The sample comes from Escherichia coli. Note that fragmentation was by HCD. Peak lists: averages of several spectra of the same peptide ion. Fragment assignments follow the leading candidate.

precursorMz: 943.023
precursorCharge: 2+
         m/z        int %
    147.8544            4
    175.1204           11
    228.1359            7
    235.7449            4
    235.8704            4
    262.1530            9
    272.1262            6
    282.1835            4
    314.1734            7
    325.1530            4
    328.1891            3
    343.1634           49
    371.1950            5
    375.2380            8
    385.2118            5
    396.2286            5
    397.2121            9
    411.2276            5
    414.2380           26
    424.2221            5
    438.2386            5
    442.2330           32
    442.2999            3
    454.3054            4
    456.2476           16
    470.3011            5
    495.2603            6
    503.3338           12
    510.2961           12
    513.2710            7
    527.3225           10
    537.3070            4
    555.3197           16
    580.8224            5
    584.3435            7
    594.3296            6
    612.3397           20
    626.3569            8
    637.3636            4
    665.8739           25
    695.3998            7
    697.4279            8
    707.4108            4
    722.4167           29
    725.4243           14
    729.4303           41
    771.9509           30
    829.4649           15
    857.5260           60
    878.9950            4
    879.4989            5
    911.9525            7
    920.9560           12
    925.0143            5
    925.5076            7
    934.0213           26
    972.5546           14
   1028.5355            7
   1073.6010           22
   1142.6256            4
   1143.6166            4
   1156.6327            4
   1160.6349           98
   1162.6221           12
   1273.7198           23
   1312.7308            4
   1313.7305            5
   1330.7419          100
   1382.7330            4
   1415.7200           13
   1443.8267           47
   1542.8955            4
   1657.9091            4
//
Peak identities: 175.12 is y1 +R; 262.15 is y2 +S; 375.24 is y3 +L; 503.33 is y4 +K; 729.43 is y6 +PE; 857.53 is y7 +K; 972.55 is y8 +D; 1073.60 is y9 +T; 537.31 is y9++; 1160.63 is y10 +S; 580.82 is y10++; 1273.72 is y11 +I; 637.36 is y11++; 1330.74 is y12 +G; 665.87 is y12++; 1443.83 is y13 +L; 722.42 is y13++; 1542.90 is y14 +V; 771.95 is y14++; 1657.91 is y15 +D; 829.46 is y15++; 879.00 is y16++ +V; 228.14 is b3 +AGV; 343.16 is b4 +D; 442.23 is b5 +V; 555.32 is b6 +L; 612.34 is b7 +G; 725.42 is b8 +I; 1028.54 is b11 +STD; 1156.63 is b12 +K; 1382.73 is b14 +PE; 1142.63 is y10-H2O; 1143.62 is y10-NH3; 1312.73 is y12-H2O; 325.15 is b4-H2O; 424.22 is b5-H2O; 594.33 is b7-H2O; 707.41 is b8-H2O; 414.24 is a5; 527.32 is a6; 584.34 is a7; 697.43 is a8; 934.02 is precursor-H2O++; 272.13 is int(GVD); 314.17 is int(VDV); 328.19 is int(DVL); 371.20 is int(GVDV); 385.21 is int(DVLG); 879.50 is y16++ M+1; 1313.73 is y12-H2O M+1
Best hit: AGVDVLGISTDKPEKLSR (0.99)
Calculated mass: 1884.0316 Da | Matched intensity: 84% | Backbone bonds with an ion: 15 of 17 | Organism: Escherichia coli | Order not fixed by the main ion series: A1-G2, P13-E14